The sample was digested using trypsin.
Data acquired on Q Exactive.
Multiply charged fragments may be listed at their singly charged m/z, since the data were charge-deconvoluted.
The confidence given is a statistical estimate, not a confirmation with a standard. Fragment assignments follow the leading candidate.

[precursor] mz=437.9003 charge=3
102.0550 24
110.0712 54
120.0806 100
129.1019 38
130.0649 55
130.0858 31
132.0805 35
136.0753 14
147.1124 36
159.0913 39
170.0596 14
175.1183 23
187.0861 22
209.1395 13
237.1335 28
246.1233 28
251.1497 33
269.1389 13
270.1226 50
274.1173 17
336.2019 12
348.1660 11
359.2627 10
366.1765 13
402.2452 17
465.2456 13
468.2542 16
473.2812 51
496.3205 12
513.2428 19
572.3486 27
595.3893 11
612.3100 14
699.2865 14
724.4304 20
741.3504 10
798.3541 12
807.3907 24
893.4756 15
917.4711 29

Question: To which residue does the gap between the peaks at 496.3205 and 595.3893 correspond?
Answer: They sit 99.0688 apart, and that matches valine (V) (residue mass 99.0684).

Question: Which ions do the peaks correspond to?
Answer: imm(E) 102.0550 | imm(H) 110.0712 | y1-H2O 129.1019 | y1-NH3 130.0858 | y1 147.1124 | imm(W) 159.0913 | VHV internal 336.2019 | EVH-H2O internal 348.1660 | y3 359.2627 | EVH internal 366.1765 | EVHV internal 465.2456 | y4 496.3205 | y5 595.3893 | b5-H2O 699.2865 | y6 724.4304 | b6-H2O 798.3541 | y7-NH3 893.4756

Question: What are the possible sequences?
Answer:
1) QWSWEVHVIK: 99%

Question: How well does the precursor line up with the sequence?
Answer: Theory gives m/z 437.8997; the error is then +1.5 ppm.

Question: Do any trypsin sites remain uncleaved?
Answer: Count: 0.

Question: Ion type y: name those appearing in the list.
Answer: y1, y3, y4, y5 and y6.

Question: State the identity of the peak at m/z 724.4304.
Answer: The ion at m/z 724.4304 is y6, corresponding to the last 6 residues (EVHVIK), charge 1+.